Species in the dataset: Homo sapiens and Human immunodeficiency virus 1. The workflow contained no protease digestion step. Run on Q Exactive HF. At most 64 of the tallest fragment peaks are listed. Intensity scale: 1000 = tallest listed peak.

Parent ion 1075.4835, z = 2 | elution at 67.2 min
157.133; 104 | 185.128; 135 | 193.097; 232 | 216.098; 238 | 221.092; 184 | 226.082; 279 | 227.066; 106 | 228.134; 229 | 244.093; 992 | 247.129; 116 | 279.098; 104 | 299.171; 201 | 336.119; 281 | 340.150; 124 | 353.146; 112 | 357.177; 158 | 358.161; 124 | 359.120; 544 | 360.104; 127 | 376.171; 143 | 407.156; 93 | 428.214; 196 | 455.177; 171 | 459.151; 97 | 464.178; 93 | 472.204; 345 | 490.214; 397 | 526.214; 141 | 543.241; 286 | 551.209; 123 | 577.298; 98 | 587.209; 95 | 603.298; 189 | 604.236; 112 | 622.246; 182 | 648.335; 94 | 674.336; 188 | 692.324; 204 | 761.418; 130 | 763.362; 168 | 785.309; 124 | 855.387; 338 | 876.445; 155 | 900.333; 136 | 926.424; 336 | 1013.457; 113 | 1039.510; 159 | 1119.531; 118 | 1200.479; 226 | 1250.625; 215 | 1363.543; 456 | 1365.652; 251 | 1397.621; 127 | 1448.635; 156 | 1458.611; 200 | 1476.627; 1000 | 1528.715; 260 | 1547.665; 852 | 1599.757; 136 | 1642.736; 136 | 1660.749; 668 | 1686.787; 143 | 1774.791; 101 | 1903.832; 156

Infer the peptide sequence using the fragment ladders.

The precursor is at m/z 1075.4835, its charge is 2+, and its neutral mass is 2148.952 Da.

y series, C-terminal residue first, counted from water plus a proton (19.018):
y2 247.129: +228.111 = a gap that could be D + L/I, or E + V, or M + P
y3 376.171: +129.042 = E
y4 490.214: +114.043 = N
y5 603.298: +113.084 = L/I
y6 674.336: +71.038 = A
y? 1250.625: +576.289 = an unassigned stretch
y? 1365.652: +115.027 = D
y? 1528.715: +163.063 = Y
y? 1599.757: +71.042 = A
y? 1686.787: +87.030 = S
Interval from the last y ion to the full peptide (MH+): 463.17 = an unassigned stretch

Reading the b ions from the N-terminus, with a proton (1.007) as the start:
b2 221.092: +220.085 = a gap that could be G + Y
b3 336.119: +115.027 = D
b4 464.178: +128.059 = Q
b5 551.209: +87.031 = S
b6 622.246: +71.037 = A
b7 785.309: +163.063 = Y
b8 900.333: +115.024 = D
b? 1200.479: +300.146 = an unassigned stretch
b? 1363.543: +163.064 = Y
b? 1476.627: +113.084 = L/I
b? 1547.665: +71.038 = A
b? 1660.749: +113.084 = L/I
b? 1774.791: +114.042 = N
b? 1903.832: +129.041 = E
From the final b ion to the whole peptide (MH+ minus water): 228.12 = a gap that could be D + L/I, or E + V

These singly charged ions give only part of the sequence: [220.085]DQSAYD[300.146]YLALNE[228.111]. Any L could be I.

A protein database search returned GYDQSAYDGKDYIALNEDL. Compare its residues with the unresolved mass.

- GY: calculated 220.085, observed 220.085
- GKD: calculated 300.143, observed 300.146
- DL: calculated 228.111, observed 228.111
Whole peptide: calculated 2148.949 Da, measured 2148.952.

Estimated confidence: secure
Fragment annotation: 247.129 = y2 +DL | 376.171 = y3 +E | 490.214 = y4 +N | 603.298 = y5 +L | 674.336 = y6 +A | 1250.625 = y11 | 1365.652 = y12 +D | 1528.715 = y13 +Y | 1599.757 = y14 +A | 1686.787 = y15 +S | 221.092 = b2 +GY | 336.119 = b3 +D | 464.178 = b4 +Q | 551.209 = b5 +S | 622.246 = b6 +A | 785.309 = b7 +Y | 900.333 = b8 +D | 1200.479 = b11 +GKD | 1363.543 = b12 +Y | 1476.627 = b13 +I | 1547.665 = b14 +A | 1660.749 = b15 +L | 1774.791 = b16 +N | 1903.832 = b17 +E | 358.161 = y3-H2O | 472.204 = y4-H2O | 604.236 = b6-H2O | 1458.611 = b13-H2O | 1642.736 = b15-H2O | 193.097 = a2 | 1448.635 = a13 | 157.133 = internal IA-CO | 185.128 = internal IA | 216.098 = internal QS | 228.134 = internal LN | 244.093 = internal DQ | 279.098 = internal YD | 299.171 = internal ALN | 357.177 = internal LNE | 359.120 = internal NED | 407.156 = internal YDQ | 428.214 = internal ALNE